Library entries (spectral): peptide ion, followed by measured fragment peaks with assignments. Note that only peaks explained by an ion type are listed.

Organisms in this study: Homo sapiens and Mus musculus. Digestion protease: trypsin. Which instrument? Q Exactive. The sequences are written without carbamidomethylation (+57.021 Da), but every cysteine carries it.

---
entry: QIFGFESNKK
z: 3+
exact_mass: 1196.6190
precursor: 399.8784
moz: [120.080,129.102,428.227,476.280,177.101,605.321,809.412,405.209,587.310,205.096,147.112,224.138,214.154,130.085,294.158,478.742,752.389,376.698,275.206,575.294,389.248,243.144,371.204,372.191,238.643,330.176]
relInt: [10000,2554,2448,2444,2344,2008,1147,1082,1014,991,984,909,693,651,635,614,613,609,606,587,443,433,411,334,315,266]
label: ["Imm-F","y1-H2O","b4-H2O","y4","internal FG-CO","y5","y7","y7^2+","y5-H2O","internal FG","y1","b2-H2O","a2","y1-NH3","y5-H2O^2+","y8^2+","y6","y6^2+","y2","b5-H2O","y3","internal NK","b3-H2O","b3-NH3","y4^2+","internal SNK"]
Probability: 0.99

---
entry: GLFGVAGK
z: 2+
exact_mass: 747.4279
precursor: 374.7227
moz: [120.081,143.118,129.103,578.330,275.172,431.263,204.135,147.113,171.113,304.165,130.087,205.098,186.124,289.670,157.097,129.067]
relInt: [10000,7969,4053,3782,3660,3047,2092,2013,1611,1048,881,737,626,301,276,199]
label: ["Imm-F","a2","y1-H2O","y6","y3","y5","y2","y1","b2","internal FGV","y1-NH3","internal FG","y2-H2O","y6^2+","internal GV","internal AG"]
Probability: 0.98